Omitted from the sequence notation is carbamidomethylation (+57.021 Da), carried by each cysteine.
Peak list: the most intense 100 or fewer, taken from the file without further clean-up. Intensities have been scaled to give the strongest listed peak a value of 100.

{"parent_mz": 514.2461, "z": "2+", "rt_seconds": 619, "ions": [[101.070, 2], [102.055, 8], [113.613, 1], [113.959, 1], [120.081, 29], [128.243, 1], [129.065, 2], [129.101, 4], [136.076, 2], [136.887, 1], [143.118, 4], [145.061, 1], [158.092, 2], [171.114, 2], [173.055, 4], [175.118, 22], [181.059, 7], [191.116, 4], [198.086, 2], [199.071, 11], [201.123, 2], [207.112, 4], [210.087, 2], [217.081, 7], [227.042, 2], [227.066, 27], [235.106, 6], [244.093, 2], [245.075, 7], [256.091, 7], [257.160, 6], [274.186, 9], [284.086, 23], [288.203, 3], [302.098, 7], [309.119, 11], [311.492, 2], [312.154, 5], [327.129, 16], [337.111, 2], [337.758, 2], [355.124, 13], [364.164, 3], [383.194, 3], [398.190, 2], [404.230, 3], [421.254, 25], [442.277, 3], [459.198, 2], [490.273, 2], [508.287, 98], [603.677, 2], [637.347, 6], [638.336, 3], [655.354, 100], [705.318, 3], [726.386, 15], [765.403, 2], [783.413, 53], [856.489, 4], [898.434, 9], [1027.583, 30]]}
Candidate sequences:
  EDGAFSFVR, probability 0.99
Mods: none
Calculated monoisotopic mass: 1026.4771 Da
Share of listed intensity explained: 77%
Cleavages seen: 8 of 8
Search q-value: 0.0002
Precursor neutral mass: 1026.478 Da
Order taken from the database: none
Marked peaks: y1 +R (175.118); y2 +V (274.186); y3 +F (421.254); y4 +S (508.287); y5 +F (655.354); y6 +A (726.386); y7 +G (783.413); y8 +D (898.434); b2 +ED (245.075); b3 +G (302.098); y1-NH3 (158.092); y2-NH3 (257.160); y3-NH3 (404.230); y4-H2O (490.273); y5-H2O (637.347); y7-H2O (765.403); b2-H2O (227.066); b3-H2O (284.086); b4-H2O (355.124); a1 (102.055); a2 (217.081); int(GA-CO) (101.070); int(GA) (129.065); int(DG-CO) (145.061); int(DG) (173.055); int(FS-CO) (207.112); int(FS) (235.106); int(DGA) (244.093); immonium F (120.081)

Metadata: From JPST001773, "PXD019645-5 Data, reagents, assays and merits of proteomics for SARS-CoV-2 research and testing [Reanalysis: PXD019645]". The peptides result from digestion with trypsin. The measurements were made on Orbitrap Fusion Lumos.